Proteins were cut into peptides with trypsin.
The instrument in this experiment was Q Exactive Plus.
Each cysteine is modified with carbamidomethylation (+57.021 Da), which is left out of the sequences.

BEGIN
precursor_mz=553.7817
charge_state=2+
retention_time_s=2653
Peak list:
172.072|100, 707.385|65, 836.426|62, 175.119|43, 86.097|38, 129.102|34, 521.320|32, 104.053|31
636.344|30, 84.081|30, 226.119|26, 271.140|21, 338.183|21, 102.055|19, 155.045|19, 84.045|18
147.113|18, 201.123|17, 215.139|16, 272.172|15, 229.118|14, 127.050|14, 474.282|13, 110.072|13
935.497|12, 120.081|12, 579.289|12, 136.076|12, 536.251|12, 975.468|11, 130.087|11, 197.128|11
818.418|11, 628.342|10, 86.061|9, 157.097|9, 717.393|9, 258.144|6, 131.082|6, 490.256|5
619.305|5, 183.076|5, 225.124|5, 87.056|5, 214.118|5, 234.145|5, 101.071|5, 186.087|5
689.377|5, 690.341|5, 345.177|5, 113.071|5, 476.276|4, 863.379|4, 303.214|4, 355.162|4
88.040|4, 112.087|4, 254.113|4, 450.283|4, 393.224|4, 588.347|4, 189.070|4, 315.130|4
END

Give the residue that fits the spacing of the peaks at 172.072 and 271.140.
A difference of 99.068 is observed; it matches valine (V), residue mass 99.068.

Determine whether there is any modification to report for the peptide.
No.

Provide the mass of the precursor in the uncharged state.
It comes to 1105.549 Da, via (m/z − 1.00728) × 2.

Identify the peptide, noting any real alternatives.
GNVEADAFRK (confidence 0.99)

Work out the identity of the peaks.
84.045 -> Imm-E-H2O; 84.081 -> Imm-K-NH3; 87.056 -> Imm-N; 88.040 -> Imm-D; 102.055 -> Imm-E; 112.087 -> Imm-R-NH3; 120.081 -> Imm-F; 129.102 -> y1-H2O; 130.087 -> y1-NH3; 147.113 -> y1; 155.045 -> b2-NH3; 172.072 -> b2; 201.123 -> int. VE-CO; 214.118 -> int. NV; 229.118 -> int. VE; 254.113 -> b3-NH3; 271.140 -> b3; 303.214 -> y2; 450.283 -> y3; 521.320 -> y4; 636.344 -> y5; 689.377 -> y6-H2O; 707.385 -> y6; 818.418 -> y7-H2O; 836.426 -> y7; 935.497 -> y8

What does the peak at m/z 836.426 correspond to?
m/z 836.426 is y7: the last 7 residues (EADAFRK), charge 1+.

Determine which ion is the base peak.
m/z 172.072 is identified as b2, representing the first 2 residues (GN), charge 1+.

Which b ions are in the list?
b2 and b3.

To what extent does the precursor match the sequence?
Computed m/z 553.7831, giving -2.5 ppm error.